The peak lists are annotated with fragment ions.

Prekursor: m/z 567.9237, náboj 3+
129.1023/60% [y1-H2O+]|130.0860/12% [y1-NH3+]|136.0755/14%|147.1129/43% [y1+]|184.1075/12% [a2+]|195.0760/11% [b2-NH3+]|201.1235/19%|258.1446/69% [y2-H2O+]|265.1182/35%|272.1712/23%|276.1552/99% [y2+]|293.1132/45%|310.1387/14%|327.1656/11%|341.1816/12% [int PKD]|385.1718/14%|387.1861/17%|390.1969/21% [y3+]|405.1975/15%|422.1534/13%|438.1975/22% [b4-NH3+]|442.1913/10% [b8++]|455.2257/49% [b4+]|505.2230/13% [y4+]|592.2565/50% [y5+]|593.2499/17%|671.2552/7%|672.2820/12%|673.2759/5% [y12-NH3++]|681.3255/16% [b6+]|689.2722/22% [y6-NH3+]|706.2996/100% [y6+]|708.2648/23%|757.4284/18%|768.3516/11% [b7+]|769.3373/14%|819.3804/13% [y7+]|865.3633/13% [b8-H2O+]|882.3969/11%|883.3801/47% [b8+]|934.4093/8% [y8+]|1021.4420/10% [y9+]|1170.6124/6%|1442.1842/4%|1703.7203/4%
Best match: NPKDPESN(+0.98)INSDNEK (prob. 0.98)
Chemical formula: C68H108N20O31
Calculated monoisotopic mass: 1700.7489 Da
Precursor mass error: +0.2 ppm
Intensity explained: 68%
Bond coverage: 10 of 14
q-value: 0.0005
Species: Homo sapiens
Neutral mass: 1700.749 Da
Residues whose order the peaks leave open: N1-D4, P5-E6

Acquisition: The material is from Homo sapiens. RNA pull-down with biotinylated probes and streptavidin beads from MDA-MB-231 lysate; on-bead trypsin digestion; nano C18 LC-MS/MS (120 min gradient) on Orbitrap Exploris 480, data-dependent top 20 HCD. The sample: strain: MDA-MB-231; material: cell lysate; extract: RNA pull-down with biotinylated antisense probe, on-bead tryptic digest. enzyme=trypsin. Fragment spectra were generated by HCD and measured on Orbitrap Exploris 480.